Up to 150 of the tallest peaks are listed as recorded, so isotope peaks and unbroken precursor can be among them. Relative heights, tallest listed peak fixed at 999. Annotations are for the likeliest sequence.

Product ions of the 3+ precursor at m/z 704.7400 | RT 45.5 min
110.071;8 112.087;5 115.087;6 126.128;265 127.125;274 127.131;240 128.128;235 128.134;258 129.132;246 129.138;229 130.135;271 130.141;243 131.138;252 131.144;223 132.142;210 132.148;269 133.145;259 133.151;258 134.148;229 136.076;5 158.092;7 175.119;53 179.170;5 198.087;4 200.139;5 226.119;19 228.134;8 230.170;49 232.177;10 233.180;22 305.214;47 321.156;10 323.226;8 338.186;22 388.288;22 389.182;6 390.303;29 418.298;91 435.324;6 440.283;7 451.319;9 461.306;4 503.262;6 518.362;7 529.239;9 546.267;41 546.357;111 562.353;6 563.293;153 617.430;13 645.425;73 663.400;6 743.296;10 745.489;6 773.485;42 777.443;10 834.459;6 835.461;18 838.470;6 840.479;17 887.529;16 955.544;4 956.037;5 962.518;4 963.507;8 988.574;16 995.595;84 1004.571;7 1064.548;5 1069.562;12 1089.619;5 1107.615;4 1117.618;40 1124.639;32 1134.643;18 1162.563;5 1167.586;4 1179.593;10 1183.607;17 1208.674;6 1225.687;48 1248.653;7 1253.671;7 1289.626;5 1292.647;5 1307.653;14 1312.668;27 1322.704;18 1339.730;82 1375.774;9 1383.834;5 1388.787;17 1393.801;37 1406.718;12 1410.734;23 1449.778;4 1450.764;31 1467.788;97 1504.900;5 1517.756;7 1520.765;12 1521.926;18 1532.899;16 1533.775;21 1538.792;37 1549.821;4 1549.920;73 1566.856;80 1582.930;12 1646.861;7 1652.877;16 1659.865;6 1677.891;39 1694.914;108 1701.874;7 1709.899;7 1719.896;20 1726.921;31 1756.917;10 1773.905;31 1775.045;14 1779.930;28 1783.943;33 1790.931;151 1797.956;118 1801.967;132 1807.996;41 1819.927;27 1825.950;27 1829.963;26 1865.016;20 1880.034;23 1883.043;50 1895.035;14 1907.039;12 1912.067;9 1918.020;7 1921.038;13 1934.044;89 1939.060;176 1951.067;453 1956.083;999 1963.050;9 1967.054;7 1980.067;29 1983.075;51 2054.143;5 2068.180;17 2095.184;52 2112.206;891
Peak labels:
| m/z | ion |
|---|---|
| 175.119 | y(1)+ |
| 338.186 | y(2)+ |
| 563.293 | y(4)+ |
| 995.595 | y(5)+ |
| 1124.639 | y(6)+ |
| 1225.687 | y(7)+ |
| 1339.730 | y(8)+ |
| 1467.788 | y(9)+ |
| 1566.856 | y(10)+ |
| 1694.914 | y(11)+ |
| 418.298 | b(1)+ |
| 546.357 | b(2)+ |
| 645.425 | b(3)+ |
| 773.485 | b(4)+ |
| 887.529 | b(5)+ |
| 988.574 | b(6)+ |
| 1117.618 | b(7)+ |
| 1549.920 | b(8)+ |
| 1775.045 | b(10)+ |
| 158.092 | y(1)-NH3+ |
| 321.156 | y(2)-NH3+ |
| 546.267 | y(4)-NH3+ |
| 1107.615 | y(6)-NH3+ |
| 1322.704 | y(8)-NH3+ |
| 1449.778 | y(9)-H2O+ |
| 1450.764 | y(9)-NH3+ |
| 1549.821 | y(10)-NH3+ |
| 1677.891 | y(11)-NH3+ |
| 1532.899 | b(8)-NH3+ |
| 390.303 | a(1)+ |
| 518.362 | a(2)+ |
| 617.430 | a(3)+ |
| 745.489 | a(4)+ |
| 1089.619 | a(7)+ |
| 1521.926 | a(8)+ |
| 2112.206 | p+ |
| 389.182 | internal PQY |
| 663.400 | internal TEK(tmtpro) |
| 777.443 | internal NTEK(tmtpro) |
| 112.087 | immonium R-NH3 |
| 136.076 | immonium Y |
| 305.214 | cleaved tag |
| 126.128 | tag reporter |
| 127.125 | tag reporter |
| 127.131 | tag reporter |
| 128.128 | tag reporter |
| 128.134 | tag reporter |
| 129.132 | tag reporter |
| 129.138 | tag reporter |
| 130.135 | tag reporter |
| 130.141 | tag reporter |
| 131.138 | tag reporter |
| 131.144 | tag reporter |
| 132.142 | tag reporter |
| 132.148 | tag reporter |
| 133.145 | tag reporter |
| 133.151 | tag reporter |
| 134.148 | tag reporter |
Leading candidate: (tmtpro)-LQVQNTEK(tmtpro)PQYR 99%
Mods: a TMTpro tag on the N-terminus and a TMTpro tag on K8
Formula: C81[13C]14H156N22[15N]4O27
Precursor error: -0.1 ppm
Share of listed intensity explained: 65%
Bond coverage: 10 of 11
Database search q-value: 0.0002
Protein match: Mitochondrial basic amino acids transporter (Slc25a29, Q5HZE0)
Residues: 29-40
Order not shown by the fragments: P9-Q10

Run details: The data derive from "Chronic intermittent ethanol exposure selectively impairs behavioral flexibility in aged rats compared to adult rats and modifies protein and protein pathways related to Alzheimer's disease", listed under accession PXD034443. Sample from Rattus norvegicus. Cleavage enzyme: trypsin. Spectrometer: Q Exactive HF.